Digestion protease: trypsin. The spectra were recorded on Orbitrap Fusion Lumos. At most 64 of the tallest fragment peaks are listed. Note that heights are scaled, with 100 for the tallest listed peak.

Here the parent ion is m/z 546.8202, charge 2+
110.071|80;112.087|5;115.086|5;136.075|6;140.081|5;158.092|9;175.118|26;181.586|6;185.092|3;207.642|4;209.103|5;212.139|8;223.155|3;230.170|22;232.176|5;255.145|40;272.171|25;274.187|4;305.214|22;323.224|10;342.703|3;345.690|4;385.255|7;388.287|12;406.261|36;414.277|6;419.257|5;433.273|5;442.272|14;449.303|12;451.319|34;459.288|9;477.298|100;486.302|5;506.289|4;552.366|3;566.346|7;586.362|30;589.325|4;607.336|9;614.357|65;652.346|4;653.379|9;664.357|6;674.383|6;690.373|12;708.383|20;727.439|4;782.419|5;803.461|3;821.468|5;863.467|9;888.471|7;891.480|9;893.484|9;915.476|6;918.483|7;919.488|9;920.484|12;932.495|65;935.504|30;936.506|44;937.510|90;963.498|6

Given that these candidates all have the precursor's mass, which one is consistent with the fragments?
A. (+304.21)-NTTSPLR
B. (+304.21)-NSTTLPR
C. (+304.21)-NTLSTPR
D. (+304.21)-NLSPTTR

Answer: B
Matches (b and y ions) = 5 for A, 10 for B, 5 for C and 3 for D.

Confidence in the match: 0.99
Annotated peaks:
imm R-NH3: 112.087
y1-NH3: 158.092
y1: 175.118
y2-NH3: 255.145
y2: 272.171
cleaved tag: 305.214
y3: 385.255
b1: 419.257
y4: 486.302
b2: 506.289
b3-H2O: 589.325
b3: 607.336
y6: 674.383
b4-H2O: 690.373
b4: 708.383
b5-H2O: 803.461
b5: 821.468